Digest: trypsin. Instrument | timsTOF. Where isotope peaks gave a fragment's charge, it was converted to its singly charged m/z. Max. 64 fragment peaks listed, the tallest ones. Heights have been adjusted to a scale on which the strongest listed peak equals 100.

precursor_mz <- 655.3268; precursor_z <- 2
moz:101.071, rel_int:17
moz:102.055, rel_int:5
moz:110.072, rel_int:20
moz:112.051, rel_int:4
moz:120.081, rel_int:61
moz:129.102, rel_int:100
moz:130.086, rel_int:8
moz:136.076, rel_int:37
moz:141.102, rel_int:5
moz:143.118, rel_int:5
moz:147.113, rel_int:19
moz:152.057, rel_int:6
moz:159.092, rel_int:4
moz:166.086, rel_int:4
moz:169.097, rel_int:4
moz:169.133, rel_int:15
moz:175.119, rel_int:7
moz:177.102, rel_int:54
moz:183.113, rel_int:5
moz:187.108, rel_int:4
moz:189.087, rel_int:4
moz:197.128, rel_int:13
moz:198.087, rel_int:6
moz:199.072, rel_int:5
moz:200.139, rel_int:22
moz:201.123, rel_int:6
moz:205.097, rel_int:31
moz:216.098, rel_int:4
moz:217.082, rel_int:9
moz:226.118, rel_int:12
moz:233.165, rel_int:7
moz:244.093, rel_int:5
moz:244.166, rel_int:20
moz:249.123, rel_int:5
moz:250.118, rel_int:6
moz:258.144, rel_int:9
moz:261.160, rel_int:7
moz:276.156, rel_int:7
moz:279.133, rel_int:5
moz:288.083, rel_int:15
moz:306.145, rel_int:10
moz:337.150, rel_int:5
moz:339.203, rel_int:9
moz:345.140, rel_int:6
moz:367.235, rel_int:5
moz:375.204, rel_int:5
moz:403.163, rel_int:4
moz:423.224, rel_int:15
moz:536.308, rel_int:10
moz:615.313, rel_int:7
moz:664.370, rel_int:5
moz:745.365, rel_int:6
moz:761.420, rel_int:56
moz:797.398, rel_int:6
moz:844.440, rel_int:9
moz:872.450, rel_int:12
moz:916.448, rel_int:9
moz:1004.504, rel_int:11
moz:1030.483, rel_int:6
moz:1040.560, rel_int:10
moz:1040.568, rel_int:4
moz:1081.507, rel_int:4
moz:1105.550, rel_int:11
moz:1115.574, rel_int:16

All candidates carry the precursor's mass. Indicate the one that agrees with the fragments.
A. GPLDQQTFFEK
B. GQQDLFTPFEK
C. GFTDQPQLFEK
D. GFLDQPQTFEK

C fits best. b and y ions with a match: 3 for A, 3 for B, 10 for C and 5 for D.

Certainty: high, 99%
Labelled peaks: 101.071 = Imm-Q, 102.055 = Imm-E, 120.081 = Imm-F, 129.102 = y1-H2O, 130.086 = y1-NH3, 147.113 = y1, 177.102 = a2, 205.097 = b2, 258.144 = y2-H2O, 276.156 = y2, 306.145 = b3, 339.203 = int PQL, 345.140 = int TDQ, 403.163 = b4-H2O, 423.224 = y3, 536.308 = y4, 615.313 = int PQLFE, 664.370 = y5, 761.420 = y6, 872.450 = y7-NH3, 1004.504 = y8, 1105.550 = y9